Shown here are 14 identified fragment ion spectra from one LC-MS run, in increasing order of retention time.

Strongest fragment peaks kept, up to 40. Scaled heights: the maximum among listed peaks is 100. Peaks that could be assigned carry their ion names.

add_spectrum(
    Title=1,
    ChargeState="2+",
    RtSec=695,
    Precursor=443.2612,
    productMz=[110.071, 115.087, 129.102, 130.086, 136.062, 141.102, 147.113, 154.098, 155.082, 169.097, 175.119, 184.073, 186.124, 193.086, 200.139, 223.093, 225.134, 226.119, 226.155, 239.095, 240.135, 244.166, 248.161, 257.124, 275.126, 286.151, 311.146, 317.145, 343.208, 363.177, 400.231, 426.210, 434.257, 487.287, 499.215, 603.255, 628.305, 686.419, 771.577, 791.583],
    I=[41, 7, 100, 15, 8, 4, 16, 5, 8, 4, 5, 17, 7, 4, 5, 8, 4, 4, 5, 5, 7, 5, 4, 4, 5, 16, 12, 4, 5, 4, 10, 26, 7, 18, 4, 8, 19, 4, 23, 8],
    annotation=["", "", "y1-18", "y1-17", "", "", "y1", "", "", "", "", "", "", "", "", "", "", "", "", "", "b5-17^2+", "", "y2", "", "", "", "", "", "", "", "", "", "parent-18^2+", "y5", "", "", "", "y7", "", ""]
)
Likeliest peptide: QAAKPAATK (confident, 99%)
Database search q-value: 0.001; Source protein: Collagen alpha-3(VI) chain (COL6A3, P12111)

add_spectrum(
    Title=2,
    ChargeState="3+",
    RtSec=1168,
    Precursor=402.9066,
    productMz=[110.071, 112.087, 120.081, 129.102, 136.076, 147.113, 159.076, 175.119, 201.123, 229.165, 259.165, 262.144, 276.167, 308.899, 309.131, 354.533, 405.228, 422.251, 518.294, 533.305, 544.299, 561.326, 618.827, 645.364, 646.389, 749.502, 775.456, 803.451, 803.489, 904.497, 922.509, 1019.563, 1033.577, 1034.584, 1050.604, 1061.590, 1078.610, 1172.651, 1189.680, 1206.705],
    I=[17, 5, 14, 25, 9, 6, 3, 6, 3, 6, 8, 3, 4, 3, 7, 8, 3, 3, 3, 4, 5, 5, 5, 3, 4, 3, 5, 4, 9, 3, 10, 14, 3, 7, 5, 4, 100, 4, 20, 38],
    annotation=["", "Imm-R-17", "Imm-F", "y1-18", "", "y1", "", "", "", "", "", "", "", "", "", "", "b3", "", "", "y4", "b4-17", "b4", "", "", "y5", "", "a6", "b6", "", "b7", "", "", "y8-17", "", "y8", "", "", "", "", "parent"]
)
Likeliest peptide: RTFRIETRK (probable, 90%)
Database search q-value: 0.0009; Source protein: Eukaryotic translation initiation factor 3 subunit G (EIF3G, O75821)

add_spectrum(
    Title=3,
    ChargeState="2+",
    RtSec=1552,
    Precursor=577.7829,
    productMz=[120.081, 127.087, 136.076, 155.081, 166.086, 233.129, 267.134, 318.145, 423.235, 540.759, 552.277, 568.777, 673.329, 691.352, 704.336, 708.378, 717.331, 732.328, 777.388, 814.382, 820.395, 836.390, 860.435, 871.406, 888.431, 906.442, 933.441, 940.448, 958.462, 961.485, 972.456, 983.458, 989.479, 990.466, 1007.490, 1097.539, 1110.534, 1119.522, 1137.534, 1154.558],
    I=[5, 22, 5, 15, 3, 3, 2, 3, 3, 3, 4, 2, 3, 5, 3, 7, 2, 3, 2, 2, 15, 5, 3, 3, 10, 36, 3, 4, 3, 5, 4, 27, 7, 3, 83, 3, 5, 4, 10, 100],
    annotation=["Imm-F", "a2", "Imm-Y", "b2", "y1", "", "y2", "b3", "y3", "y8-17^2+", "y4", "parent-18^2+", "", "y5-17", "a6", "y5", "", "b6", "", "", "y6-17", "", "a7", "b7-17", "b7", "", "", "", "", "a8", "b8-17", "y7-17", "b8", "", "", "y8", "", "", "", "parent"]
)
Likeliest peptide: GPYERERTF (confident, 99%)
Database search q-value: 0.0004; Source protein: Tensin-3 (TNS3, Q68CZ2)

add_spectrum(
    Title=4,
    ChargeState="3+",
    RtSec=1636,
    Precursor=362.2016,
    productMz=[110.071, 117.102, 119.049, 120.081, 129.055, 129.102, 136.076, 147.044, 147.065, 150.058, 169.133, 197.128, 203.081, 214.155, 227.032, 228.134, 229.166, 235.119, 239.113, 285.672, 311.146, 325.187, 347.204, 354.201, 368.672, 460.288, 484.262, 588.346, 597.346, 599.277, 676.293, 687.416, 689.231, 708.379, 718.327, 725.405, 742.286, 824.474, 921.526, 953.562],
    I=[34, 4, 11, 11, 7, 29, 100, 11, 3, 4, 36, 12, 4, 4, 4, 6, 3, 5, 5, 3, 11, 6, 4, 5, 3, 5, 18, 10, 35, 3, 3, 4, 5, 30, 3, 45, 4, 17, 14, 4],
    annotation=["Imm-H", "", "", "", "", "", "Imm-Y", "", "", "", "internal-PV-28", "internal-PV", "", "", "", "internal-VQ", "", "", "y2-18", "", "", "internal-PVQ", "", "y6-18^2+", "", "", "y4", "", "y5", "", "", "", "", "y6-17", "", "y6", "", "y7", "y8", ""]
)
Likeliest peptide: YPVQIARTH (confident, 99%)
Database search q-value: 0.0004; Source protein: Nuclear receptor corepressor 2 (NCOR2, Q9Y618)

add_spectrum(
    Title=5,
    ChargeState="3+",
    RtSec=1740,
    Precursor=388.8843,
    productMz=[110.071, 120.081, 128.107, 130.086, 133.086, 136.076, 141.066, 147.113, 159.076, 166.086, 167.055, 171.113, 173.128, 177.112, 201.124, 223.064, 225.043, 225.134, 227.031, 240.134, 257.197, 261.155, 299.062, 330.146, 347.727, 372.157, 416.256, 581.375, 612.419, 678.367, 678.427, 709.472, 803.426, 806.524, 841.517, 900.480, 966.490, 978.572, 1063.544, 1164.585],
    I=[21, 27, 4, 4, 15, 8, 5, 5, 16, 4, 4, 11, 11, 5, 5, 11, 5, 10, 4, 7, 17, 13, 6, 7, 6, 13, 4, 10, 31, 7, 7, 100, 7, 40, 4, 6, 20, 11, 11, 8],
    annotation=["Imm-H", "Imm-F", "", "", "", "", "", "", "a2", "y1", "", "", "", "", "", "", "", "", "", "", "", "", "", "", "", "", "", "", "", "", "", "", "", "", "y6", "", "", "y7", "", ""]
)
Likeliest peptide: DAHRLIRHF (probable, 90%)
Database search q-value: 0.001; Source protein: Receptor-type tyrosine-protein phosphatase beta (PTPRB, P23467)

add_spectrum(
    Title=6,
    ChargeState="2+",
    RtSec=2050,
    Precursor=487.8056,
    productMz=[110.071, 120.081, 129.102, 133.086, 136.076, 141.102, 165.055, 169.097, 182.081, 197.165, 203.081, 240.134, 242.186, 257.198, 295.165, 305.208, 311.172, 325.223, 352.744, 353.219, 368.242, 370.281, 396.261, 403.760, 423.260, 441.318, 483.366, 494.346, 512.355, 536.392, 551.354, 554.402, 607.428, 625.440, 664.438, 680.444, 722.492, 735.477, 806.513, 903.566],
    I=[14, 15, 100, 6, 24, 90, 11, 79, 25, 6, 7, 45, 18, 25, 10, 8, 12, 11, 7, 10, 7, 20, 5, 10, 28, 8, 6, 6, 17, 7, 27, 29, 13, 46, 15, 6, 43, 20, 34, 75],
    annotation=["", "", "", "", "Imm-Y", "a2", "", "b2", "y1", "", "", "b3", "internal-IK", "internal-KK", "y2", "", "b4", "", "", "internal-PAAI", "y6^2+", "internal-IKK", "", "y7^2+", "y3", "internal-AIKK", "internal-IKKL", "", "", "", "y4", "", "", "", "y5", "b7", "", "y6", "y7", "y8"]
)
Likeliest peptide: APAAIKKLY (confident, 99%)
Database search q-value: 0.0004; Source protein: Macrophage-capping protein (CAPG, P40121)

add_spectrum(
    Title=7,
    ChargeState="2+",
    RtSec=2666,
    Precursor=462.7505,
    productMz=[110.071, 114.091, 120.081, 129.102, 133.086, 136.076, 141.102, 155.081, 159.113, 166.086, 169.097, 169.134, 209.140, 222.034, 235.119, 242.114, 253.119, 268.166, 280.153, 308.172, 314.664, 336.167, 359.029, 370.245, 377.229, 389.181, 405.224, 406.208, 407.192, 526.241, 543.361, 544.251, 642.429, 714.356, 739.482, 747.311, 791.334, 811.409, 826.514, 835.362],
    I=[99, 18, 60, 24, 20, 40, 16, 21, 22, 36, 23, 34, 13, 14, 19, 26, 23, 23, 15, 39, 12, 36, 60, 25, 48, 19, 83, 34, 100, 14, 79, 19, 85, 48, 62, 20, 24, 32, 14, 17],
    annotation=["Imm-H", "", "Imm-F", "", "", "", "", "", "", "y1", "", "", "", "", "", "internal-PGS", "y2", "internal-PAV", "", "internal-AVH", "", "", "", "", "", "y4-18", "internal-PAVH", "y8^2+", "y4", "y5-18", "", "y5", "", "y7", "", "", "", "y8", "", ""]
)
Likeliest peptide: IPAVHPGSF (confident, 99%)
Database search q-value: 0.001; Source protein: HLA class II histocompatibility antigen gamma chain (CD74, P04233)

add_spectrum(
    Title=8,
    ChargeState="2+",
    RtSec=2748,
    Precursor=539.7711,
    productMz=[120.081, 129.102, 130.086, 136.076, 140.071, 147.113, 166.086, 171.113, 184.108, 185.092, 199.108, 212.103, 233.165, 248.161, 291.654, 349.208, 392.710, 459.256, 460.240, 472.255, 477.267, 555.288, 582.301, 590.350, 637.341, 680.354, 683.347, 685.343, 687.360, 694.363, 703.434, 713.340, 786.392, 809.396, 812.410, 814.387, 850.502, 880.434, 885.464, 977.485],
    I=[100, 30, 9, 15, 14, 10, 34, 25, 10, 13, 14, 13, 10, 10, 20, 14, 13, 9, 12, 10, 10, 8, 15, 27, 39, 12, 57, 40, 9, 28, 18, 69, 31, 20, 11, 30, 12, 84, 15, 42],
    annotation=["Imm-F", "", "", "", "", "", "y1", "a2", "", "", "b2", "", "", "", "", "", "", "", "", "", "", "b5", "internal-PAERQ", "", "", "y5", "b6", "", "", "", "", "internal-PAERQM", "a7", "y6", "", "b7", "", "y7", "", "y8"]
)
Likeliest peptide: TPAERQMVF (confident, 99%)
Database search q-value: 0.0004; Source protein: Pumilio homolog 2 (PUM2, Q8TB72)
Apparently also in the isolation window: QTFLLQTTK (2+), giving y1 147.113, y2 248.161, y3 349.208, y4 477.267, y5 590.350, y6 703.434, y7 850.502

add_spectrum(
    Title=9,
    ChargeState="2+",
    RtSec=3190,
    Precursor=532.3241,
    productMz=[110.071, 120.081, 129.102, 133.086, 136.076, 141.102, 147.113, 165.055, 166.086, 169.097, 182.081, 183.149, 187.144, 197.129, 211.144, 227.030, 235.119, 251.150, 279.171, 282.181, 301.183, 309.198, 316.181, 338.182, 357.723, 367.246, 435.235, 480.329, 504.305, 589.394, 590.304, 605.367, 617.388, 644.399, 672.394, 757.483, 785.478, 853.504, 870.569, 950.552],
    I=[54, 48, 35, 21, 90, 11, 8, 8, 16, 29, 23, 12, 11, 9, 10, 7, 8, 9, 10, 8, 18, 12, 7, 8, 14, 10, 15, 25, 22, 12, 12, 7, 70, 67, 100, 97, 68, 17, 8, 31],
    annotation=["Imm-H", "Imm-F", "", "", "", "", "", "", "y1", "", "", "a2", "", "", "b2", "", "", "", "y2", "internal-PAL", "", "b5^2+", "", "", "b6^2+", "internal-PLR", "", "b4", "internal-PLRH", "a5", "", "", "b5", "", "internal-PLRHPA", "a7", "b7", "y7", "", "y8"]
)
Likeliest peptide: LPLRHPALF (confident, 99%)
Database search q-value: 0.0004; Source protein: Transitional endoplasmic reticulum ATPase (VCP, P55072)

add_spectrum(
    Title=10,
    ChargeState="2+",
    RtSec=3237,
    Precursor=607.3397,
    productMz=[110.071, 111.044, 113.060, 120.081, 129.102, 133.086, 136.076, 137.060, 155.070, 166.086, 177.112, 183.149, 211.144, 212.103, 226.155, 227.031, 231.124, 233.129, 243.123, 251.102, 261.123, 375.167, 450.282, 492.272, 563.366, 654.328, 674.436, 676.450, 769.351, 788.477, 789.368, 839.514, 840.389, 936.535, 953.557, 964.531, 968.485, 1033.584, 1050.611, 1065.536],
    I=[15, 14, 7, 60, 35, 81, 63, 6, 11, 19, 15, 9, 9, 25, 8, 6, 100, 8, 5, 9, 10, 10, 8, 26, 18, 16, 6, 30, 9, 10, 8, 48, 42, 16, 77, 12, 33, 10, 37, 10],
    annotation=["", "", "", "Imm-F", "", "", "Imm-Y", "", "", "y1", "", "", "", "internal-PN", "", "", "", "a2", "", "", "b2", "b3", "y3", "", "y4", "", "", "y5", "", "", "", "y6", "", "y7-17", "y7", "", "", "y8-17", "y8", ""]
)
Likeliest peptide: YPNYLIRKF (confident, 99%)
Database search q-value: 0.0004; Source protein: Mis18-binding protein 1 (MIS18BP1, Q6P0N0)

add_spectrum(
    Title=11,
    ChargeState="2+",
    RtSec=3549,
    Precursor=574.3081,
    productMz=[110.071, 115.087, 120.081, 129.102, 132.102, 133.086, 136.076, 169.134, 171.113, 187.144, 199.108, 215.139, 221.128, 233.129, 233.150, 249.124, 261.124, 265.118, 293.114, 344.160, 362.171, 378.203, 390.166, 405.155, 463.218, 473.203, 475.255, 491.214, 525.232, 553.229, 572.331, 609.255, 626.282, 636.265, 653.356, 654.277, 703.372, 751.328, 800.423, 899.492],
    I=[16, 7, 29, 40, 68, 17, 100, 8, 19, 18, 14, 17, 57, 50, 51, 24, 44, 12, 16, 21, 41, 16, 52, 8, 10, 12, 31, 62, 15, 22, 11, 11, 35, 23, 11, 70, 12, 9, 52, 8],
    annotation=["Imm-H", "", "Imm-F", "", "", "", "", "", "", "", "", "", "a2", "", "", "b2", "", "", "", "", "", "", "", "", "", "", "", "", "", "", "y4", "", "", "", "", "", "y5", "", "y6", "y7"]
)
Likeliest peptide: TFVPMLHRF (confident, 98%)
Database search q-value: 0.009; Source protein: Sphingosine-1-phosphate phosphatase 2 (SGPP2, Q8IWX5)

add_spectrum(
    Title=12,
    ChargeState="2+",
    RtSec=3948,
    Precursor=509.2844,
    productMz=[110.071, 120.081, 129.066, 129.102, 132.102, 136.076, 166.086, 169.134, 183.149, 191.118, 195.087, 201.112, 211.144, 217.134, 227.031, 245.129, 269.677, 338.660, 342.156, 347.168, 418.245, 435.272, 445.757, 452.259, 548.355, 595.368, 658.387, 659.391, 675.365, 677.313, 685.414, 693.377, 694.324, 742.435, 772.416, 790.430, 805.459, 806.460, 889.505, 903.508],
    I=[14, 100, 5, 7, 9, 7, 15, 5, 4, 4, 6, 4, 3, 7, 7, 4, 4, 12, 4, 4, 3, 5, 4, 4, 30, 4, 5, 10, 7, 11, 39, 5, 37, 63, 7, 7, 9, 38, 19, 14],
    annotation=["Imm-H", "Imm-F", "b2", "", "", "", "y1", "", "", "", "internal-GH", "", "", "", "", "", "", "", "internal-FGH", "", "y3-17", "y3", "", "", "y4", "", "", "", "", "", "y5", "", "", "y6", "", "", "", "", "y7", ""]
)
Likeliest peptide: GAFGHLRLF (confident, 99%)
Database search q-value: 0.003; Source protein: Leucine-rich repeat-containing protein 41 (LRRC41, Q15345)

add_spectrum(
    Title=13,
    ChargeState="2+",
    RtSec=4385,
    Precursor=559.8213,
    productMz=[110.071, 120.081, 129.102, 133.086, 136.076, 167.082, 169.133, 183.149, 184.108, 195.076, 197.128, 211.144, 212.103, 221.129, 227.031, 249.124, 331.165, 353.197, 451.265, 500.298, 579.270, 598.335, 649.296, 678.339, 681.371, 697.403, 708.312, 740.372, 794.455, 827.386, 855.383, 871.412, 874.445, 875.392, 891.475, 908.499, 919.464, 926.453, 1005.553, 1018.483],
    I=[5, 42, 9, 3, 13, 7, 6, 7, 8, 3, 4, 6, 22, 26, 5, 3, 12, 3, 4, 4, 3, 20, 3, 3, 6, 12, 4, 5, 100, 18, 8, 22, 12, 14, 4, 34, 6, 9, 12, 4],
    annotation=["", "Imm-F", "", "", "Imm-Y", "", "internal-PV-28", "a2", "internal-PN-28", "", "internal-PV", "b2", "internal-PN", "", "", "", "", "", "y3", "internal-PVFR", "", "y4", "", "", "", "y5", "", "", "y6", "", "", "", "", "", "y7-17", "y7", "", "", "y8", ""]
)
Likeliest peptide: LPNPVFRYL (confident, 99%)
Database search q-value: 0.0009; Source protein: Cap-specific mRNA (nucleoside-2'-O-)-methyltransferase 2 (CMTR2, Q8IYT2)

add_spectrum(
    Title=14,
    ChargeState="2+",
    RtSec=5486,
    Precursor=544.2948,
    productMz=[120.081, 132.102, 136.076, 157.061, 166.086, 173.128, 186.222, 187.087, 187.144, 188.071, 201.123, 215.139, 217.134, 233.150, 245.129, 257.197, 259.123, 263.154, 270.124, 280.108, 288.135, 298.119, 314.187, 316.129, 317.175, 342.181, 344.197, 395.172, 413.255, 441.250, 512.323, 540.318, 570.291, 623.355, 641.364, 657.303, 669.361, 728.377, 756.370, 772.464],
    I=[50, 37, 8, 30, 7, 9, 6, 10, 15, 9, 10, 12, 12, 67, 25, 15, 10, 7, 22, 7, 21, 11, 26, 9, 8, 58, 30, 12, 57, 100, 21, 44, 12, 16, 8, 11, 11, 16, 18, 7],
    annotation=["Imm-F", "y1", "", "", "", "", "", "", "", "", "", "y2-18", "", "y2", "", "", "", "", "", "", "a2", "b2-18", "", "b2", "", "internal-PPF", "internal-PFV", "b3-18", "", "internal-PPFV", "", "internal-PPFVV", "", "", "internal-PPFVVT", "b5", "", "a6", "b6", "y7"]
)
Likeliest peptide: EWPPFVVTL (confident, 99%)
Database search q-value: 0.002; Source protein: FACT complex subunit SPT16 (SUPT16H, Q9Y5B9)

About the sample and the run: Taxon: Homo sapiens. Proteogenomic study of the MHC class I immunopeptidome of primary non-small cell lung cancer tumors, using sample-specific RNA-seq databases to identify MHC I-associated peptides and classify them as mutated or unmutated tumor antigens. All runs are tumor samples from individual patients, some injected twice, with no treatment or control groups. The sample: material: lung tumor tissue; clinical group: non-small cell lung carcinoma; extract: MHC class I immunoprecipitation (W6/32), eluted peptides. Proteolytic digestion was not part of the sample preparation. The measurements were made on orbitrap.